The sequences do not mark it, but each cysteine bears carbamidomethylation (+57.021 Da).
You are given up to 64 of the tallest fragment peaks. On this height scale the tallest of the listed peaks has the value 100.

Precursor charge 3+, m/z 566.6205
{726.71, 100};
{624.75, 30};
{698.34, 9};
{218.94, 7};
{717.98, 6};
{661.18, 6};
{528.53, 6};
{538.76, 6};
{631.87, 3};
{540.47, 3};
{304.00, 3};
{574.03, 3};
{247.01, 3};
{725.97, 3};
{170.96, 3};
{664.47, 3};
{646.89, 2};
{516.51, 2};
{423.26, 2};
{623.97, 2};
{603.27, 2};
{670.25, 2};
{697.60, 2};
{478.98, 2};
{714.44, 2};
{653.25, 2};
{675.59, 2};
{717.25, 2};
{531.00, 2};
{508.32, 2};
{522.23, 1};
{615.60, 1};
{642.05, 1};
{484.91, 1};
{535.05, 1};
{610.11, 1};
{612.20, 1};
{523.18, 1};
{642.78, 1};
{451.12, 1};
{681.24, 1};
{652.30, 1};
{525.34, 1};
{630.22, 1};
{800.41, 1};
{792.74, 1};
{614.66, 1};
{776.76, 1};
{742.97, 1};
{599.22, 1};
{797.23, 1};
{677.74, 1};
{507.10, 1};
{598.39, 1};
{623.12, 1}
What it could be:
1. DMGFTAFKFQQHKI: confident, 99%
Modified residues: none; Monoisotopic mass: 1696.8395 Da; Error: +0.1 ppm; Cleavages seen: 5 of 13; Protein match: ATP-dependent 6-phosphofructokinase (pfk1, O42938); Species: Schizosaccharomyces pombe; Neutral mass: 1696.840 Da
Interpreted peaks:
  574.03 y9^2+
  624.75 y10^2+
  698.34 y11^2+
  726.71 y12^2+
  528.53 y13^3+
  247.01 b2
  304.00 b3
  218.94 a2

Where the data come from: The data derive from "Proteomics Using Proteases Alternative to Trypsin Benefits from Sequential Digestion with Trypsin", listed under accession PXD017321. Origin (species): Schizosaccharomyces pombe OY26. Acquisition details: instrument LTQ Orbitrap Elite, fragmentation CID. MS2 resolution: low (0.5 m/z tolerance).